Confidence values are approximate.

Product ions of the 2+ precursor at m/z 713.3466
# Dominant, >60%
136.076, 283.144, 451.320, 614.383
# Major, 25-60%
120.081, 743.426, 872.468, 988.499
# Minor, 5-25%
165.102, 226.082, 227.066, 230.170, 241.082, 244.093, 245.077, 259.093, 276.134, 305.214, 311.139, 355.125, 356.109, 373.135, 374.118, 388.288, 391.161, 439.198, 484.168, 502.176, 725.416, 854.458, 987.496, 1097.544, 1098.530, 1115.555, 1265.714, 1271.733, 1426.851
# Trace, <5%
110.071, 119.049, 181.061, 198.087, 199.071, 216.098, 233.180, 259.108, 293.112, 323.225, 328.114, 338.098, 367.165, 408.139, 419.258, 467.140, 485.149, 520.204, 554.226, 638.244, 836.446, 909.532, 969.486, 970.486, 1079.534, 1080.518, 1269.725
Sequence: YFQDEEYK[+304.2071] - confident, 99%
Modifications: a TMTpro tag on K8 | Elemental formula: C60[13C]7H93N11[15N]2O21 | Calculated monoisotopic mass: 1424.6785 Da | Precursor error: +0.1 ppm | Backbone bonds with an ion: 6 of 7 | From protein: Synaptic vesicle glycoprotein 2B (Sv2b, Q63564) | Species: Rattus norvegicus | Neutral mass: 1424.679 Da
Peak identities: 451.32 -> y1, 614.38 -> y2, 743.43 -> y3, 872.47 -> y4, 987.50 -> y5, 1115.56 -> y6, 311.14 -> b2, 439.20 -> b3, 554.23 -> b4, 725.42 -> y3-H2O, 854.46 -> y4-H2O, 969.49 -> y5-H2O, 1097.54 -> y6-H2O, 1098.53 -> y6-NH3, 283.14 -> a2, 216.10 -> internal QD-CO, 227.07 -> internal DE-H2O, 241.08 -> internal EE-H2O, 244.09 -> internal QD, 245.08 -> internal DE, 259.09 -> internal EE, 276.13 -> internal FQ, 293.11 -> internal EY, 355.13 -> internal QDE-H2O, 356.11 -> internal DEE-H2O, 373.14 -> internal QDE, 374.12 -> internal DEE, 391.16 -> internal FQD, 502.18 -> internal QDEE, 520.20 -> internal FQDE, 120.08 -> F immonium, 136.08 -> Y immonium, 305.21 -> tag ion, 970.49 -> y5-H2O M+1

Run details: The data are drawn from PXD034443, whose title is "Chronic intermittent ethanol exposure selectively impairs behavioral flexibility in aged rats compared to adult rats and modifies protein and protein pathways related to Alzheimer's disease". The sample originates from Rattus norvegicus. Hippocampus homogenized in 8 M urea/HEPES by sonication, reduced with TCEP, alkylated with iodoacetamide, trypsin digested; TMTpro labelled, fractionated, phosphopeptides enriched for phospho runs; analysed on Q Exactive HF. The sample: material: hippocampus; time: young adult (8 weeks old at start); tmt mix: ethanol gavage and water gavage rats; fraction: 8. The digest was prepared with trypsin. For these measurements the instrument was Q Exactive HF.